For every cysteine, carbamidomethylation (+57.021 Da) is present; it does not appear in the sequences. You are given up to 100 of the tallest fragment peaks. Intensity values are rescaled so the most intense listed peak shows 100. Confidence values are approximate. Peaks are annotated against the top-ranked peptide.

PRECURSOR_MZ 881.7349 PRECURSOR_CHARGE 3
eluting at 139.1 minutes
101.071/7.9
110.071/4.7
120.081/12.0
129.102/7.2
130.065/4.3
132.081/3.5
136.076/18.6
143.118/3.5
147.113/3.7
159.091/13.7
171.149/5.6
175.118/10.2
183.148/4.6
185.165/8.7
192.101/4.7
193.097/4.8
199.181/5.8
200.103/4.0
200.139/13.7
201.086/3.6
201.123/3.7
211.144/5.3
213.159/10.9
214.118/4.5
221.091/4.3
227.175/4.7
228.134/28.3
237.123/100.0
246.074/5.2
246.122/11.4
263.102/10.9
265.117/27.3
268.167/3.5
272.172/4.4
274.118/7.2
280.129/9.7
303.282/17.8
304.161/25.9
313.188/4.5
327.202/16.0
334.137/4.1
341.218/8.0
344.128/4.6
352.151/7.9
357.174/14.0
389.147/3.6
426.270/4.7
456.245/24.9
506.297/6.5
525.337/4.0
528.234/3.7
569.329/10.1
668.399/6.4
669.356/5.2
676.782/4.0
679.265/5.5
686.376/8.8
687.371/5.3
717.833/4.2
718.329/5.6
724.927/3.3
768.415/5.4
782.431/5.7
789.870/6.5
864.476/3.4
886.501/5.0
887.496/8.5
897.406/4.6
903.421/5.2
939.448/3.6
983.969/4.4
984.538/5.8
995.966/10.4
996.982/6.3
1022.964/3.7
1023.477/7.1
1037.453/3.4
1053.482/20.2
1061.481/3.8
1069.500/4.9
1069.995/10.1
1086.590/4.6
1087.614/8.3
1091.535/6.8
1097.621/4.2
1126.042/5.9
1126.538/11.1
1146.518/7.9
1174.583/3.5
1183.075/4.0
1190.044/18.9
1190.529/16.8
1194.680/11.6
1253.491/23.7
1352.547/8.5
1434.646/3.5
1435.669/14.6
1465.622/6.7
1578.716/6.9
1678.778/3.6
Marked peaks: 175.118 [y1 +R], 304.161 [y2 +E], 679.265 [y5 +MED], 1253.491 [y10], 1352.547 [y11 +V], 676.782 [y11^2], 1465.622 [y12 +L], 1578.716 [y13 +I], 789.870 [y13^2], 903.421 [y15^2 +QV], 995.966 [y17^2 +NA], 1053.482 [y18^2 +D], 1146.518 [y19^2 +W], 1190.044 [y20^2 +S], 265.117 [b2 +TY], 352.151 [b3 +S], 389.147 [y6-NH3^2], 334.137 [b3-H2O], 237.123 [a2], 341.218 [internal QVI], 101.071 [imm. Q], 136.076 [imm. Y], 159.091 [imm. W]
Sequence: TYSWDNAQVILVGNKCDMEDER, possible; or TYSWDNAQVLLVGNKCDMEDER, possible
Observed mass: 2642.183 Da

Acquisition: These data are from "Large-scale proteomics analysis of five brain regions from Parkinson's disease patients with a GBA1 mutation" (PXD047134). Organism(s): Homo sapiens. Conditions of this sample: material: brain tissue; clinical group: control. Proteolysis was carried out with trypsin. Data were collected with HCD fragmentation on Q Exactive HF.